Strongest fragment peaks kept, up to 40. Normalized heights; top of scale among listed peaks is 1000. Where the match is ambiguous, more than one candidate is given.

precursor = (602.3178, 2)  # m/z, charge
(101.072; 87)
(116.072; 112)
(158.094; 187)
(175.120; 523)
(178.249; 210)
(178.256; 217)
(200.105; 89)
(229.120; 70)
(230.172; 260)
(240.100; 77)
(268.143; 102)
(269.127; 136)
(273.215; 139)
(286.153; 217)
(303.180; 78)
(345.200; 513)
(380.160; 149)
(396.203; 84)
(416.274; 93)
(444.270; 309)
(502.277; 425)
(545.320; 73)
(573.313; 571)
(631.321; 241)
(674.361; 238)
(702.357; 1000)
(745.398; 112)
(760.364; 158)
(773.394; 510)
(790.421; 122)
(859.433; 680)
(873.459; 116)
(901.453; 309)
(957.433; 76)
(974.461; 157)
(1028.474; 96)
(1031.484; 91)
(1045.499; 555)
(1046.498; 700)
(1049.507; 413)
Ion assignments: 175.120 (y1 +R), 303.180 (y2 +Q), 502.277 (y4 +AQ), 631.321 (y5 +E), 760.364 (y6 +E), 859.433 (y7 +V), 345.200 (b1 +[TMT6plex]-D), 444.270 (b2 +V), 573.313 (b3 +E), 702.357 (b4 +E), 773.394 (b5 +A), 901.453 (b6 +Q), 158.094 (y1-NH3), 286.153 (y2-NH3), 416.274 (a2), 545.320 (a3), 674.361 (a4), 745.398 (a5), 873.459 (a6), 200.105 (internal-AQ), 229.120 (internal-VE), 101.072 (Q immonium), 230.172 (cleaved tag)
Shortlist:
1. [TMT6plex]-DVEEAQQR	0.99
Mods: a TMT 6/10/11-plex tag on the N-terminus
Formula: C46[13C]4H83N14[15N]O19
Precursor mass error: +9.7 ppm
Matched intensity: 67%
Bond coverage: 7 of 7
Protein's organism: Desulfitobacterium hafniense
Residues whose order the peaks leave open: none

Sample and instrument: Species sampled: Desulfitobacterium hafniense DCB-2. Sample conditions: strain: DCB-2; material: cells; extract: OFF-Gel peptide fraction; fraction: 01. Digestion: trypsin. The instrument in this experiment was Orbitrap Fusion Lumos; ions were fragmented by HCD.